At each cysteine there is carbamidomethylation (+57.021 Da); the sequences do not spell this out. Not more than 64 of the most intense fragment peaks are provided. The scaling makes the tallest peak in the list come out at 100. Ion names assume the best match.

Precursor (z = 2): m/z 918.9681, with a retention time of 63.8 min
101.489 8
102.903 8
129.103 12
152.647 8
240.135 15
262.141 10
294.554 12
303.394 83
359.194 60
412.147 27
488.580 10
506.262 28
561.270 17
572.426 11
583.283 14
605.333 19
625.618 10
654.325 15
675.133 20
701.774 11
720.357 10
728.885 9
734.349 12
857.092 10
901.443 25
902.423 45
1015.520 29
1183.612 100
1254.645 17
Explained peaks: 506.262 is y6, 734.349 is y8 +NN, 1015.520 is y11 +PAI, 1183.612 is y13 +PA, 1254.645 is y14 +A, 583.283 is b7, 654.325 is b8 +A, 129.103 is y1-H2O, 901.443 is b11-H2O, 902.423 is b11-NH3, 240.135 is internal PAA
Shortlist:
* SANPAAAAPAPAINNSSAGGK - 0.90
Calculated monoisotopic mass: 1835.9126 Da
Explained intensity: 48%
Bond coverage: 5 of 20
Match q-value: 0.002
Stretches of unproven order: S1-A7, P9-A10, P11-I13, S16-K21

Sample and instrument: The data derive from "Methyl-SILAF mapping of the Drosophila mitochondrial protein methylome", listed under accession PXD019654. Species of origin: Drosophila melanogaster. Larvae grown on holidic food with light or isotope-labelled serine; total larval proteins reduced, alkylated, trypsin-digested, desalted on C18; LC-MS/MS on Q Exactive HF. Proteolysis was carried out with trypsin. Fragmented by HCD.